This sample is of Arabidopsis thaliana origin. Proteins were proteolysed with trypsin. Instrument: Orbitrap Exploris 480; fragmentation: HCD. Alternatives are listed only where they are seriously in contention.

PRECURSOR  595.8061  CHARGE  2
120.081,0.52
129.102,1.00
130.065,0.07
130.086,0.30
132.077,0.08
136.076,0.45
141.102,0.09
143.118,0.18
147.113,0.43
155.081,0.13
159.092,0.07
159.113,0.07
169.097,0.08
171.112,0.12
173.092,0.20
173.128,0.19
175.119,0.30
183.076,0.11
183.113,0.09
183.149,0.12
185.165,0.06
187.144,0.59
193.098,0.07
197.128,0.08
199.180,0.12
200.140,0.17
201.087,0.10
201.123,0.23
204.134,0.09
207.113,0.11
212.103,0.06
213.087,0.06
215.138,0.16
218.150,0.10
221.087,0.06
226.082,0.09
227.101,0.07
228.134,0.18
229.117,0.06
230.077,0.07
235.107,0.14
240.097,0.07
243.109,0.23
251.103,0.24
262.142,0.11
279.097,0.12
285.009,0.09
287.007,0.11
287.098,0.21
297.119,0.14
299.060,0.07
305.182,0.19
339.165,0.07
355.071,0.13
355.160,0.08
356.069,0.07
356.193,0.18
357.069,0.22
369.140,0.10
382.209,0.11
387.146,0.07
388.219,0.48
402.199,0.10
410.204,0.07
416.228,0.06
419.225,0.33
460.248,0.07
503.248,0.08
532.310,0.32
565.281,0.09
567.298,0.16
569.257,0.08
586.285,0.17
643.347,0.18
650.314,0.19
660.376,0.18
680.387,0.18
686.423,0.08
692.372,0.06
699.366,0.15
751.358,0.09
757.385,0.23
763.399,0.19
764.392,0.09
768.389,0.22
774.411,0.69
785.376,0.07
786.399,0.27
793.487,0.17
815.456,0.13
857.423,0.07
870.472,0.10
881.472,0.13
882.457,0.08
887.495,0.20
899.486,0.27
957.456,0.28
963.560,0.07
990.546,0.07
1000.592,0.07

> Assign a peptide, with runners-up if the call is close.
EAGGLIFDPSGK 0.99

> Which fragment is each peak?
imm(F): 120.081
y1-H2O: 129.102
y1-NH3: 130.086
y1: 147.113
a2: 173.092
b2-H2O: 183.076
b2: 201.087
y2: 204.134
b3-H2O: 240.097
b4-H2O: 297.119
y4: 388.219
b5-H2O: 410.204
y5: 503.248
y6: 650.314
y7: 763.399
b8-H2O: 785.376
Likely interfering peptide: AKEEQLSLINQLNSAK/3 at m/z 595.99, with b2 200.140, y2 218.150, y3 305.182, y4 419.225, y5 532.310, b5 586.285, b6 699.366, y7 774.411, b7 786.399, y8 887.495, b8 899.486